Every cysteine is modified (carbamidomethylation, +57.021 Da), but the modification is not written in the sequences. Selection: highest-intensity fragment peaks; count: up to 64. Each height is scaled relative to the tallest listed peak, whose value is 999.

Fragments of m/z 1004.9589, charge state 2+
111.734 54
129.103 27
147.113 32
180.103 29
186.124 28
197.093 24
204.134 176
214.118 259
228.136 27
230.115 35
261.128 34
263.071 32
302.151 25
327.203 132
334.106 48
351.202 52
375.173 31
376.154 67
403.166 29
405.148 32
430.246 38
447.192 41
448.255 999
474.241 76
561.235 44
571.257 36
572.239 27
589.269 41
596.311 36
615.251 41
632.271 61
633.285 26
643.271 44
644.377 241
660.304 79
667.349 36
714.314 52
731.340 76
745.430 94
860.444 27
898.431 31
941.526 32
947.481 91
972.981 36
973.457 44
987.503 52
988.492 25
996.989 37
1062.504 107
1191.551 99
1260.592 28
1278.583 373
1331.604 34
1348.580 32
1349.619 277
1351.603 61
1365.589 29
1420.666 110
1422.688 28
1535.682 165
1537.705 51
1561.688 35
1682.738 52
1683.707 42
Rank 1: VNLM(ox)DAASEDSDTPVPFGK [0.99]
Molecular formula: C85H133N21O33S; Calculated monoisotopic mass: 2007.9095 Da; Precursor error: -3.1 ppm; Matched intensity: 83%; Cleavages seen: 16 of 18; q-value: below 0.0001
Identified fragments: 129.103: y1-H2O+, 147.113: y1+, 186.124: a2+, 197.093: b2-NH3+, 204.134: y2+, 214.118: b2+, 228.136: internal NL, 230.115: internal AAS, 261.128: internal LM(ox), 263.071: internal M(ox)D, 302.151: internal PFG, 327.203: b3+, 334.106: internal M(ox)DA, 351.202: y3+, 375.173: internal NLM(ox), 376.154: internal LM(ox)D, 430.246: y4-H2O+, 447.192: internal LM(ox)DA, 448.255: y4+, 474.241: b4+, 571.257: b5-H2O+, 572.239: b5-NH3+, 589.269: b5+, 643.271: b6-NH3+, 644.377: y6+, 660.304: b6+, 714.314: b7-NH3+, 731.340: b7+, 745.430: y7+, 860.444: y8+, 947.481: y9+, 1062.504: y10+, 1191.551: y11+, 1260.592: y12-H2O+, 1278.583: y12+, 1331.604: y13-H2O+, 1349.619: y13+, 1420.666: y14+, 1535.682: y15+, 1561.688: b15+, 1682.738: y16+

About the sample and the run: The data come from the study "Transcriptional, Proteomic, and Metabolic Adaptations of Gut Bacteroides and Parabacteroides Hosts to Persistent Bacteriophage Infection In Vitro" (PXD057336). Proteins were subjected to digestion with trypsin. Fragment spectra were generated by HCD and measured on Orbitrap Exploris 480.